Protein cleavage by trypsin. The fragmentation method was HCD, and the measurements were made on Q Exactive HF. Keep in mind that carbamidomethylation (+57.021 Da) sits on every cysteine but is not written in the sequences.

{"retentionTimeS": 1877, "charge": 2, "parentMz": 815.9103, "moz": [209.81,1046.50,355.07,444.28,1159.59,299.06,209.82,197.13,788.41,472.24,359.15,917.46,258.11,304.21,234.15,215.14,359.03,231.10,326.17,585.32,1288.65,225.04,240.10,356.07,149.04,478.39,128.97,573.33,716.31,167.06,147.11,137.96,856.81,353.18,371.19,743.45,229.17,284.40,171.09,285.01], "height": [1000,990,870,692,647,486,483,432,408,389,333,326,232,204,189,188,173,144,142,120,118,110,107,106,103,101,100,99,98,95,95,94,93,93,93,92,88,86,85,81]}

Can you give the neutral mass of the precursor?
The m/z less the proton mass (1.00728), all multiplied by 2, is 1629.806 Da.

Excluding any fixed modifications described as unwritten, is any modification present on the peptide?
No, there is none to report.

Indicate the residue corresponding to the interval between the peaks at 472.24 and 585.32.
Subtraction gives 113.08, which matches the residue mass of leucine or isoleucine (L/I) (113.08).

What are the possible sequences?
{"ITEQIEETNEPLSK": "99%"}

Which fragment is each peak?
147.11: y1 | 234.15: y2 | 444.28: y4 | 573.33: y5 | 788.41: y7 | 917.46: y8 | 1046.50: y9 | 1159.59: y10 | 215.14: b2 | 472.24: b4 | 585.32: b5 | 197.13: b2-18 | 326.17: b3-18 | 231.10: internal TE | 240.10: internal EQ-18 | 258.11: internal EQ | 353.18: internal EQI-18 | 359.15: internal TEQ | 371.19: internal EQI

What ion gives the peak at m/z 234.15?
The ion observed at m/z 234.15 is y2. It represents the last 2 residues (SK), charge 1+.

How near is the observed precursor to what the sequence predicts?
The theoretical m/z is 815.9121, which gives an error of -2.3 ppm.